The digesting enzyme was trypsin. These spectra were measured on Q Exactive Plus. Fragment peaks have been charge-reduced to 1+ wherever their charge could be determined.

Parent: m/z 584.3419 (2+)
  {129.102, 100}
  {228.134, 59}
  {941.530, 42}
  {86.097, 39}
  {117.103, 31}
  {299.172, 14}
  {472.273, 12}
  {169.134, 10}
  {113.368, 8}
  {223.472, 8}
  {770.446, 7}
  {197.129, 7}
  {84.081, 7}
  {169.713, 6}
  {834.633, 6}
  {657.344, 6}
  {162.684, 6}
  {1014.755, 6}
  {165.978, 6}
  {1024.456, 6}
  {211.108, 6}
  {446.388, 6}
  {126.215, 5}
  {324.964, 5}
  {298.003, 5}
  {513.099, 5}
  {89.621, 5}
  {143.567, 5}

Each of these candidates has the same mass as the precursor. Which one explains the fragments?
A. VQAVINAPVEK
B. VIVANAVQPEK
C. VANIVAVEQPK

Which one? A, VQAVINAPVEK.

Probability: 0.99
Marked peaks:
| m/z | ion |
|---|---|
| 84.081 | K-NH3 immonium |
| 86.097 | L/I immonium |
| 129.102 | y1-H2O |
| 211.108 | b2-NH3 |
| 228.134 | b2 |
| 299.172 | b3 |
| 472.273 | y4 |
| 657.344 | y6 |
| 770.446 | y7 |